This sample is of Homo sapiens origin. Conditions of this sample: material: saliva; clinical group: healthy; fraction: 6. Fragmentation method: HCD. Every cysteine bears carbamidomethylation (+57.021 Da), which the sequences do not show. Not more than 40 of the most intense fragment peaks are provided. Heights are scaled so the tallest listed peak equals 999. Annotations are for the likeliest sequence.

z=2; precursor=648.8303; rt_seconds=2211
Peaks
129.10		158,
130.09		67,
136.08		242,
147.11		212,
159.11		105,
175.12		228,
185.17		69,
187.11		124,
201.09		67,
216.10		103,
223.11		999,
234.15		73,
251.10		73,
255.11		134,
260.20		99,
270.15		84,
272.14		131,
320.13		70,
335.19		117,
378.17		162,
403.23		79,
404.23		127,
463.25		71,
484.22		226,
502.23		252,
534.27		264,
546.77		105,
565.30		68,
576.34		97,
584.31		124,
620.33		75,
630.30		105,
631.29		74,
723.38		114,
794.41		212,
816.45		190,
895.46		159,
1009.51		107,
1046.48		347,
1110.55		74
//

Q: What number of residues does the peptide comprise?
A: 12 residues.

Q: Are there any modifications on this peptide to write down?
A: Yes, this peptide carries oxidation on M7.

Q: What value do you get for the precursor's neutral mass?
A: The m/z less the proton mass (1.00728), all multiplied by 2, is 1295.646 Da.

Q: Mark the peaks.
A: y1 (147.11) | y2 (234.15) | y3 (335.19) | y4 (463.25) | y5 (576.34) | y6 (723.38) | y7 (794.41) | y8 (895.46) | y9 (1009.51) | y10 (1110.55) | b2 (187.11) | y1-H2O (129.10) | y1-NH3 (130.09) | y10-H2O(2+) (546.77) | b3-H2O (270.15) | a2 (159.11)

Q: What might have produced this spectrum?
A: VSTNTAM[Oxidation]IQTSK - 99%

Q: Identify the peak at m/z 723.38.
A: m/z 723.38, ion y6, the last 6 residues (MIQTSK), charge 1+.

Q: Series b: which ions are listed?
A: b2.